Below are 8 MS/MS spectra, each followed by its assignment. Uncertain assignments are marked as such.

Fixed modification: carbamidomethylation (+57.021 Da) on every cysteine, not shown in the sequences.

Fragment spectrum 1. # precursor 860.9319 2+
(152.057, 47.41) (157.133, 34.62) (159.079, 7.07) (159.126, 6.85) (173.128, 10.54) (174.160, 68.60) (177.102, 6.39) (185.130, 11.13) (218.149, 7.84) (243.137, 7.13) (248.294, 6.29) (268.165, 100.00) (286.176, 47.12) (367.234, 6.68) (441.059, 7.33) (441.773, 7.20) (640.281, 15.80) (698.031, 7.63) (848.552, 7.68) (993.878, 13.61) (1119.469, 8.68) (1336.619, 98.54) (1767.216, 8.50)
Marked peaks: 218.149 is y2 +AK | 640.281 is y5 +CFD | 1336.619 is y11 | 185.130 is b2 +AI | 286.176 is b3 +T | 268.165 is b3-18 | 367.234 is b4-18 | 157.133 is a2
Likeliest peptide: AITVPELTQQCFDAK
Confidence in the match: fairly high, 90%
Alternatives: none in contention

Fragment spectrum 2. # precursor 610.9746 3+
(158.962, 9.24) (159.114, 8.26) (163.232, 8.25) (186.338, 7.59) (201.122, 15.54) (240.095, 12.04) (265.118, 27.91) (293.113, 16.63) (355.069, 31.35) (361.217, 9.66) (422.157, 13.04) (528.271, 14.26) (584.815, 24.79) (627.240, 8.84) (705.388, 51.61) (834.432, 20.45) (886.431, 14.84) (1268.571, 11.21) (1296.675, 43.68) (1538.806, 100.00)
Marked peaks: 361.217 is y3 +SVR | 528.271 is y10^2 | 584.815 is y11^2 +I | 1296.675 is y12 +Q | 705.388 is y13^2 +L | 1538.806 is y14 +E | 834.432 is y15^2 +E | 293.113 is b2 +YE | 422.157 is b3 +E | 265.118 is a2
Likeliest peptide: YEELQITAGRHGDSVR
Confidence in the match: fairly high, 90%
Alternatives: none in contention

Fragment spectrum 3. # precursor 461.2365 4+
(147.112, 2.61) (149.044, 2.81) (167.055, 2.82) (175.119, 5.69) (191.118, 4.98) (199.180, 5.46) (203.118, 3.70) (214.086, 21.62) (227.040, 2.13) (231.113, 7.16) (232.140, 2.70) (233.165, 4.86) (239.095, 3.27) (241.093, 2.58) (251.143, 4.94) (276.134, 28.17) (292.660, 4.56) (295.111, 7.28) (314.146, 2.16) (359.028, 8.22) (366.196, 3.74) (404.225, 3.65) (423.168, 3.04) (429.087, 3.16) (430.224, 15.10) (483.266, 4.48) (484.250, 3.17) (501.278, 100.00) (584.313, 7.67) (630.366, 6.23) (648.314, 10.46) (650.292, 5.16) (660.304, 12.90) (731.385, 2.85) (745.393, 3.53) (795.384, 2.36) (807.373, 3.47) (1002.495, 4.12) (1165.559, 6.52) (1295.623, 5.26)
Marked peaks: 175.119 is y1 +R | 630.366 is y5 | 745.393 is y6 +D | 1002.495 is y9 +AAD | 1165.559 is y10 +Y | 199.180 is a2
Likeliest peptide: LIQGQHYAADDVAERR
Confidence in the match: fairly high, 90%
Alternatives: none in contention

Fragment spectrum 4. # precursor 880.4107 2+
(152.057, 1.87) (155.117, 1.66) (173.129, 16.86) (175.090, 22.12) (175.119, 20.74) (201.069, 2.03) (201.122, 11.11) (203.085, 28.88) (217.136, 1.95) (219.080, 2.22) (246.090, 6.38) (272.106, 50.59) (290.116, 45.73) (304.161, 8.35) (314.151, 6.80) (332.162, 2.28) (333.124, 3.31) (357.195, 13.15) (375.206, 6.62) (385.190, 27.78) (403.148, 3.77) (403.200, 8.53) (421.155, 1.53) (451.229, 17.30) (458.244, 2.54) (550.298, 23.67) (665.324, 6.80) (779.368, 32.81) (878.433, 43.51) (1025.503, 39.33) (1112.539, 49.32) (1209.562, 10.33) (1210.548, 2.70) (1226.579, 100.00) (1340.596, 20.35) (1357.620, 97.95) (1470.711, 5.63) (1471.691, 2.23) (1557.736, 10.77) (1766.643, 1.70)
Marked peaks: 175.119 is y1 +R | 304.161 is y2 +E | 451.229 is y3 +F | 550.298 is y4 +V | 665.324 is y5 +D | 779.368 is y6 +N | 878.433 is y7 +V | 1025.503 is y8 +F | 1112.539 is y9 +S | 1226.579 is y10 +N | 1357.620 is y11 +M | 1470.711 is y12 +I | 1557.736 is y13 +S | 203.085 is b2 +AM | 290.116 is b3 +S | 403.200 is b4 +I | 1209.562 is y10-17 | 1340.596 is y11-17 | 272.106 is b3-18 | 385.190 is b4-18 | 175.090 is a2 | 375.206 is a4 | 173.129 is internal SI-28 | 201.069 is internal MS-18 | 201.122 is internal SI | 219.080 is internal MS | 246.090 is internal MN | 314.151 is internal MSI-18 | 332.162 is internal MSI | 333.124 is internal MNS
Likeliest peptide: AMSIMNSFVNDVFER
Confidence in the match: high, 99%
Alternatives: none in contention

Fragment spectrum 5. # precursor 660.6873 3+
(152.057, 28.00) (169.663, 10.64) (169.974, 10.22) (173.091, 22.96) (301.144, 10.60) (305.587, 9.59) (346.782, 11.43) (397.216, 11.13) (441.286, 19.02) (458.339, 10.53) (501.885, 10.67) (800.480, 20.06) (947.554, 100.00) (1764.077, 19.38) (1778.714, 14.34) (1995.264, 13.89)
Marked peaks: 458.339 is y4 | 800.480 is y7 +LDN | 947.554 is y8 +F | 173.091 is b2 +AT
Likeliest peptide: ATQAVM[Oxidation]TNSLFLDNVVLK
Confidence in the match: low, 60%
Alternatives: none in contention

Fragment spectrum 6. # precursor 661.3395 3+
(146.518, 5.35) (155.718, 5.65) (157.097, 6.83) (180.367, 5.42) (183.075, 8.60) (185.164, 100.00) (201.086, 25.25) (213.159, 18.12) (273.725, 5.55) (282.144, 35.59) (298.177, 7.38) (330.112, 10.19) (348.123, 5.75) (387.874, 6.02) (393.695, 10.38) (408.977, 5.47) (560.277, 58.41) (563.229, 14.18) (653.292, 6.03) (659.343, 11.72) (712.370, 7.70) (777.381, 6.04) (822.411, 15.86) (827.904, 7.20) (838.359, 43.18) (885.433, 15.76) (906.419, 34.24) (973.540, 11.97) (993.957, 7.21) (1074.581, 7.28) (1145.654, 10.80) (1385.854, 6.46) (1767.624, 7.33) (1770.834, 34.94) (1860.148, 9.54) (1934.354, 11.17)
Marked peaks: 973.540 is y8 | 1074.581 is y9 +T | 777.381 is y13^2 | 827.904 is y14^2 +T | 885.433 is y15^2 +D | 213.159 is b2 +IV | 560.277 is b5 +DTM | 185.164 is a2 | 330.112 is internal DTM-18 | 348.123 is internal DTM
Likeliest peptide: IVDTMYNATNNELVRTK
Confidence in the match: fairly high, 90%
Alternatives: none in contention

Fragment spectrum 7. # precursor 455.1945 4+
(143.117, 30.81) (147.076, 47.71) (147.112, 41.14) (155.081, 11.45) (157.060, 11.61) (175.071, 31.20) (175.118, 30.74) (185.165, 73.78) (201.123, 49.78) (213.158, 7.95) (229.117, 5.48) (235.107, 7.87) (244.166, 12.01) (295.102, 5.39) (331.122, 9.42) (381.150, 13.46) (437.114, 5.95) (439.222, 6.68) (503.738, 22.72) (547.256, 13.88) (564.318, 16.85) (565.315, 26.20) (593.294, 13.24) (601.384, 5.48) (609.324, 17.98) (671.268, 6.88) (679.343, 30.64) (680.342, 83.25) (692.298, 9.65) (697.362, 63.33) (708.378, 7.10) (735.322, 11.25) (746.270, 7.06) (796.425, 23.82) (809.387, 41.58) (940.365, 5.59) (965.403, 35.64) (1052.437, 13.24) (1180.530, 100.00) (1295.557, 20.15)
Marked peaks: 147.112 is y1 +K | 439.222 is y6^2 | 503.738 is y7^2 +E | 547.256 is y8^2 +S | 1180.530 is y9 +S | 1295.557 is y10 +D | 735.322 is y12^2 +SS | 175.071 is b2 +SS | 157.060 is b2-18 | 331.122 is b4-18 | 147.076 is a2
Likeliest peptide: SSSSSSDSSEERECRK
Confidence in the match: high, 99%
Alternatives: none in contention

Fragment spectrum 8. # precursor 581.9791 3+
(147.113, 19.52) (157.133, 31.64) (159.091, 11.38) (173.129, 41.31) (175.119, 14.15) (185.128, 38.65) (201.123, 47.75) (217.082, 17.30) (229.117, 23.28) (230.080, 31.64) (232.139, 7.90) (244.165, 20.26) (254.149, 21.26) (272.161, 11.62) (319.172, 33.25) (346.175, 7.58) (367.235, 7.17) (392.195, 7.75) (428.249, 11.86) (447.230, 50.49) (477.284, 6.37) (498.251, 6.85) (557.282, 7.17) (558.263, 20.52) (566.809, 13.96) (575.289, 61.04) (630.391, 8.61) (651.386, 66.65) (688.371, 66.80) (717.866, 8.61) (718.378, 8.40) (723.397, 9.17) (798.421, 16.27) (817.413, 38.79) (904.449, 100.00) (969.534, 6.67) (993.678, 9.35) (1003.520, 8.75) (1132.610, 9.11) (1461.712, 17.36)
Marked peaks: 175.119 is y1 +R | 232.139 is y2 +G | 319.172 is y3 +S | 447.230 is y4 +Q | 575.289 is y5 +Q | 688.371 is y6 +L | 817.413 is y7 +E | 904.449 is y8 +S | 1003.520 is y9 +V | 185.128 is b2 +LA | 272.161 is b3 +S | 557.282 is y5-18 | 558.263 is y5-17 | 254.149 is b3-18 | 367.235 is b4-18 | 723.397 is b7-18 | 157.133 is a2 | 244.165 is a3 | 173.129 is internal SI-28 | 201.123 is internal SI | 217.082 is internal SE | 229.117 is internal VE
Likeliest peptide: LASIVEQVSELQQSGR
Confidence in the match: high, 99%
Alternatives: none in contention

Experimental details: Biological source: Caenorhabditis elegans. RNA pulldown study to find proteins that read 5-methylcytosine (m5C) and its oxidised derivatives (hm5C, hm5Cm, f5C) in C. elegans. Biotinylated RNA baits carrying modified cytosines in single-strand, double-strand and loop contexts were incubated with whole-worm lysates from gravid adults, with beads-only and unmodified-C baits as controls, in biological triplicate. The protein sample was treated with trypsin for digestion. MS instrument: Q Exactive. Peaks come from MaxQuant's processed lists, in which most multiply charged fragments are given as 1+.